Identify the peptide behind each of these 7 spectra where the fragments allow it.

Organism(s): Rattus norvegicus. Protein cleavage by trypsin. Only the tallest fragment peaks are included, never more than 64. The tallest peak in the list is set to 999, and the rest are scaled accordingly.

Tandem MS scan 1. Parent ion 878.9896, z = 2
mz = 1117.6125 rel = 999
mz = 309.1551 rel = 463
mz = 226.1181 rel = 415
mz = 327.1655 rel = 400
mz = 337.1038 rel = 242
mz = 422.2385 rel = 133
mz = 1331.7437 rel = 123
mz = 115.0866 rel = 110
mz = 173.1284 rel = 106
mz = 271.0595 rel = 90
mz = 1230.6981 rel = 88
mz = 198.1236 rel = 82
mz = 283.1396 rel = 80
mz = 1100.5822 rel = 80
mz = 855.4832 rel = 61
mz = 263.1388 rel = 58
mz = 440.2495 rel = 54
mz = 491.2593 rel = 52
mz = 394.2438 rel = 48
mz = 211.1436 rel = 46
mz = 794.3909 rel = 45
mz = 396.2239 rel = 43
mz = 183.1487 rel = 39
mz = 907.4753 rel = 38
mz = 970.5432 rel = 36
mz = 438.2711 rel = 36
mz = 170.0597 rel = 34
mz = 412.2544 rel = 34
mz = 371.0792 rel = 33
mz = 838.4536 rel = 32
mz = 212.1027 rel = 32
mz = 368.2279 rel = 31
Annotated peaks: 263.1388 y2; 794.3909 y6; 907.4753 y7; 1117.6125 y9; 1230.6981 y10; 1331.7437 y11; 1100.5822 y9-17; 173.1284 a2; 309.1551 int(PQT-18); 327.1655 int(PQT); 438.2711 int(PLLN); 440.2495 int(LPQT)
Sequence: SLPQTIPLLNFNRPF (90%)

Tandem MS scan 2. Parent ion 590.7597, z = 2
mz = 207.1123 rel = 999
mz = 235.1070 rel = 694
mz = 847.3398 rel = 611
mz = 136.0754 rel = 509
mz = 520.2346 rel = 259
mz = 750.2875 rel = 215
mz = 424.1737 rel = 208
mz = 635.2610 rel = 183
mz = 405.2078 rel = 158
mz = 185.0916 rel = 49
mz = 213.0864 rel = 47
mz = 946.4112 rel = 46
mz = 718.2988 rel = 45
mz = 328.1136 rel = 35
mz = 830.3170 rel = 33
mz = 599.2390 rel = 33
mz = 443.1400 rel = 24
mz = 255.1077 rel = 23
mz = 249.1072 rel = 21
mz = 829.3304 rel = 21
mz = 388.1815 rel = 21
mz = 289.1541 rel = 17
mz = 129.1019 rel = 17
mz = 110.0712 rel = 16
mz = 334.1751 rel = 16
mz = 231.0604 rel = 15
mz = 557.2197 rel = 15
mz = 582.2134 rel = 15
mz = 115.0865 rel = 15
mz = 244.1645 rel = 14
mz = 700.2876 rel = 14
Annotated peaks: 249.1072 y2; 405.2078 y3; 520.2346 y4; 635.2610 y5; 750.2875 y6; 847.3398 y7; 424.1737 y7^2; 946.4112 y8; 235.1070 b2; 334.1751 b3; 388.1815 y3-17; 829.3304 y7-18; 830.3170 y7-17; 207.1123 a2; 185.0916 int(PD-28); 213.0864 int(PD); 231.0604 int(DD); 328.1136 int(PDD); 443.1400 int(PDDD); 599.2390 int(PDDDR); 700.2876 int(PDDDRT); 136.0754 imm. Y
Sequence: AYVPDDDRTE (99%)

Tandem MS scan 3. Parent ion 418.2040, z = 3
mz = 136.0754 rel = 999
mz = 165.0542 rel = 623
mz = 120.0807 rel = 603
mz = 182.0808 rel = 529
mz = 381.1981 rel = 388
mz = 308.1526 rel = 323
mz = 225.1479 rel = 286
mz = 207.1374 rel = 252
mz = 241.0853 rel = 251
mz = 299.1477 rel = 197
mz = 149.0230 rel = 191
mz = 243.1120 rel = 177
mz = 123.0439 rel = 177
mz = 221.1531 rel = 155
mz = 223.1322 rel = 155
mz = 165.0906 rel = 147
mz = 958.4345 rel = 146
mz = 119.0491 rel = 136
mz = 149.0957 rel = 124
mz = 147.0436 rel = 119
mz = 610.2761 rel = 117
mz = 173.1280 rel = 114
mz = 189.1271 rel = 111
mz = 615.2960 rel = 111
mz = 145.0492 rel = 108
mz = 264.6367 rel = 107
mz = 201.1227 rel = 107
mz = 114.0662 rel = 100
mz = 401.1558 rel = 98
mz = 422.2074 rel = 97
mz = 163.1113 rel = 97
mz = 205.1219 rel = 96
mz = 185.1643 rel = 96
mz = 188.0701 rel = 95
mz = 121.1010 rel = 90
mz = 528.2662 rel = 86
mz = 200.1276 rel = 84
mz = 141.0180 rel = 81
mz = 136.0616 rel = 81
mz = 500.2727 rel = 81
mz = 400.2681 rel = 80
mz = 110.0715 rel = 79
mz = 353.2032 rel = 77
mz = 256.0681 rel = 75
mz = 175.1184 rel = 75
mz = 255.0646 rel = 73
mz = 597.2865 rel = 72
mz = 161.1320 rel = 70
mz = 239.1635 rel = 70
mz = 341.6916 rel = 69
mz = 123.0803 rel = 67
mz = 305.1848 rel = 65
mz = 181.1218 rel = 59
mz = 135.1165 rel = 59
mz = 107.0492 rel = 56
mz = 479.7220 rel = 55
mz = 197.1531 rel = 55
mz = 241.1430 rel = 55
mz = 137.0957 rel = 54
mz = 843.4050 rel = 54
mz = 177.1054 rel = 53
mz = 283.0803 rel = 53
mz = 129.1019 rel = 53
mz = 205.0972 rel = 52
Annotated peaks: 182.0808 y1; 381.1981 b3; 528.2662 b4; 264.6367 b4^2; 615.2960 b5; 308.1526 b5^2; 843.4050 b7; 422.2074 b7^2; 958.4345 b8; 479.7220 b8^2; 597.2865 b5-18; 299.1477 b5-18^2; 353.2032 a3; 500.2727 a4; 173.1280 int(SL-28); 201.1227 int(SL); 110.0715 imm. H; 120.0807 imm. F; 136.0754 imm. Y
Sequence: RSHFSLDDLY (99%)

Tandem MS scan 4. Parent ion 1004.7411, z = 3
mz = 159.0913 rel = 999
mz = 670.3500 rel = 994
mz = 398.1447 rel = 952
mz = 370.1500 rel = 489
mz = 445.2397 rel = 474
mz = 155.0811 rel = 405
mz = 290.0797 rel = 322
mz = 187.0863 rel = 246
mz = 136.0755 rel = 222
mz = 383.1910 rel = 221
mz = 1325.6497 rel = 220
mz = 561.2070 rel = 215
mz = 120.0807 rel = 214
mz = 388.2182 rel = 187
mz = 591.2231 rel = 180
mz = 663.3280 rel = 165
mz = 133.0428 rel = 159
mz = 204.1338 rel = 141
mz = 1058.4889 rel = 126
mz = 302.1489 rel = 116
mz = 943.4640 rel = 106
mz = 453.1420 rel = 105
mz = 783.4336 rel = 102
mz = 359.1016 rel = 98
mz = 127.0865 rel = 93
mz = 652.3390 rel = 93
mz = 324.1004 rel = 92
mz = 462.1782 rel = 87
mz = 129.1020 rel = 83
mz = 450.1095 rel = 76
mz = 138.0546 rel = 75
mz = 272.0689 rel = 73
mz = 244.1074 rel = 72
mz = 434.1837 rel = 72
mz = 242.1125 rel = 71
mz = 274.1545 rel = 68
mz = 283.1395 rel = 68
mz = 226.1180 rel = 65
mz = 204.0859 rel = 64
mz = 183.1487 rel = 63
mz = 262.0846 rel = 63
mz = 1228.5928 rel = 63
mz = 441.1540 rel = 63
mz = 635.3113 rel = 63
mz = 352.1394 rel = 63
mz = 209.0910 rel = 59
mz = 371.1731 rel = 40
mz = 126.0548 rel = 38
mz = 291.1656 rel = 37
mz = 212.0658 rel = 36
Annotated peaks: 204.1338 y2; 291.1656 y3; 388.2182 y4; 445.2397 y5; 670.3500 y7; 783.4336 y8; 943.4640 y9; 1058.4889 y10; 1228.5928 y12; 1325.6497 y13; 663.3280 y13^2; 212.0658 b3; 398.1447 b4; 561.2070 b5; 129.1020 y1-18; 652.3390 y7-18; 370.1500 a4; 127.0865 int(PG-28); 155.0811 int(PG); 226.1180 int(PQ); 242.1125 int(SPG); 244.1074 int(GW); 262.0846 int(C(+57.02)E-28); 272.0689 int(C(+57.02)E-18); 283.1395 int(PQG); 290.0797 int(C(+57.02)E); 302.1489 int(PGF); 324.1004 int(YC(+57.02)); 371.1731 int(C(+57.02)LP); 383.1910 int(PGLD); 450.1095 int(C(+57.02)EC(+57.02)); 453.1420 int(YC(+57.02)E); 462.1782 int(PGFC(+57.02)); 591.2231 int(PGFC(+57.02)E); 120.0807 imm. F; 133.0428 imm. C(cam); 136.0755 imm. Y; 159.0913 imm. W
Sequence: GD(-18.01)GWYC(+57.02)EC(+57.02)SPGFC(+57.02)EPGLDC(+57.02)LPQGPSGK (85%)

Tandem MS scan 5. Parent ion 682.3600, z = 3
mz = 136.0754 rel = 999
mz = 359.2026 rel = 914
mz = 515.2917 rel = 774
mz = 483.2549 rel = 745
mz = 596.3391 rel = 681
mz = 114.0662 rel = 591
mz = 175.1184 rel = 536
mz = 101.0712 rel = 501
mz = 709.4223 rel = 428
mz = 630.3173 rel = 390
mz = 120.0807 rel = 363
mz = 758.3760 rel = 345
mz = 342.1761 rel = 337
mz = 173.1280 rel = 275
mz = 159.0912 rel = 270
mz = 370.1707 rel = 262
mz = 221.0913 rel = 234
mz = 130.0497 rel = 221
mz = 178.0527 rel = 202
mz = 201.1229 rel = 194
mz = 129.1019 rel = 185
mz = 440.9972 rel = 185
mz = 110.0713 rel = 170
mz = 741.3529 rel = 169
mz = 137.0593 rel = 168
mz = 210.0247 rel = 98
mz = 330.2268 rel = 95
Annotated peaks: 175.1184 y1; 359.2026 y3; 515.2917 y5; 630.3173 y6; 758.3760 y7; 370.1707 b3; 483.2549 b4; 596.3391 b5; 709.4223 b6; 741.3529 y7-17; 342.1761 a3; 173.1280 int(SL-28); 201.1229 int(SL); 221.0913 int(YG); 101.0712 imm. Q; 136.0754 imm. Y
Sequence: (+57.02)-SPQLLIYGASSLQDGVPSR (75%)

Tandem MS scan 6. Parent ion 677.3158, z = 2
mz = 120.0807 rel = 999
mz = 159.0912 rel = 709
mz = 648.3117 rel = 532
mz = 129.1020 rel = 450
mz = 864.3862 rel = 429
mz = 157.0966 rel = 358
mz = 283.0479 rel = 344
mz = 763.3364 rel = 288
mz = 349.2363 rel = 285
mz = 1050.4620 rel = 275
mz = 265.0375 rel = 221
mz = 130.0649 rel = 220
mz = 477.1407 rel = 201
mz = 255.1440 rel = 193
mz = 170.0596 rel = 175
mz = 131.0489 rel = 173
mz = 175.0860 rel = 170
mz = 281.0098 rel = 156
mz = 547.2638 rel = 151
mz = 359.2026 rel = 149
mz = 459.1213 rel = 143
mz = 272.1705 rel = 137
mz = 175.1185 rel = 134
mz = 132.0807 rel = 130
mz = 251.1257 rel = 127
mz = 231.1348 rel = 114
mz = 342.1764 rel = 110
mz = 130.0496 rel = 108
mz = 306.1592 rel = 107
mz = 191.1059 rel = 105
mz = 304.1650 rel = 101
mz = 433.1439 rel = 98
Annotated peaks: 175.1185 y1; 272.1705 y2; 359.2026 y3; 547.2638 y5; 648.3117 y6; 763.3364 y7; 1050.4620 y9; 157.0966 b1; 304.1650 b2; 864.3862 b7; 255.1440 y2-17; 342.1764 y3-17; 129.1020 a1; 120.0807 imm. F; 159.0912 imm. W
Sequence: (+43.01)-LFWTDTGMSPR (90%)

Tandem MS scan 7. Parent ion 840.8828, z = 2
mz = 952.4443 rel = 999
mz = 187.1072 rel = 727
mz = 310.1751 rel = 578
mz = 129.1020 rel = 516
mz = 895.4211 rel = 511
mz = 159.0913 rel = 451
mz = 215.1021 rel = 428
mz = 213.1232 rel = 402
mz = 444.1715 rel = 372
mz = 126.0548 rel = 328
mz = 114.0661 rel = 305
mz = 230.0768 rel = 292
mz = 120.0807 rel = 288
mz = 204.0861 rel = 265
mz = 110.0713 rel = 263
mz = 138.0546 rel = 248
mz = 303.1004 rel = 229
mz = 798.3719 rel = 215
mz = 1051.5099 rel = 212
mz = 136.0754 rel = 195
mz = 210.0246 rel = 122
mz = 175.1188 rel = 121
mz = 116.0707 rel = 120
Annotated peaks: 798.3719 y8; 895.4211 y9; 952.4443 y10; 1051.5099 y11; 215.1021 b2; 444.1715 b4; 129.1020 y1-18; 187.1072 a2; 230.0768 int(ND); 159.0913 imm. W
Sequence: DVNDWVGPPN(-17.03)NNGATK (15%); or DVNDWVGPPNN(-17.03)NGATK (15%); or DVNDWVGPPNNN(-17.03)GATK (10%)